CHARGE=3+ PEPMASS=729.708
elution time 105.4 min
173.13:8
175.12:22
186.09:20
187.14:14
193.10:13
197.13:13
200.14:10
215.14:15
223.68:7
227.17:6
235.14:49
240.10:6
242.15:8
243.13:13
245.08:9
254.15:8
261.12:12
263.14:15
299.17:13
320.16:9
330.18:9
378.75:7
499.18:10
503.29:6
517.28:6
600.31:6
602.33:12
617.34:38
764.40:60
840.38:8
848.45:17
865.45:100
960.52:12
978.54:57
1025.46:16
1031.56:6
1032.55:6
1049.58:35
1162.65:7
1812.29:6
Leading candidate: VYGYDEIGQLALTFNNLTR
Confidence: confident, 99%
Close rivals: none found
Molecular formula: C99H151N25O31 | Monoisotopic mass: 2186.1008 Da | Bonds covered: 11 of 18 | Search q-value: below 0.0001 | From protein: histidine kinase (yycG, A0A0B6AAN7) | Position in protein: 259-277 | Protein's organism: Priestia megaterium | Observed mass: 2186.102 Da | Stretches of unproven order: V1-Y2, Y4-I7, G8-Q9, N16-T18
Interpreted peaks:
y1 175.12
internal GQ 186.09
internal LT-28 187.14
internal LT-18 197.13
internal LT 215.14
a2 235.14
internal EI 243.13
internal DE 245.08
b2 263.14
internal IGQ 299.17
b3 320.16
internal YGYD 499.18
y4 503.29
y5-17 600.31
y5 617.34
y6 764.40
b7 840.38
y7 865.45
y8-18 960.52
y8 978.54
b9 1025.46
y9-18 1031.56
y9-17 1032.55
y9 1049.58
y10 1162.65

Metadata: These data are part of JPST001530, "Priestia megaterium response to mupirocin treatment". The origin of the sample is Priestia megaterium NBRC 15308 = ATCC 14581. The sample: strain: NBRC 15308 (ATCC 14581). For digestion, trypsin was used. Mass spectrometer: Q Exactive.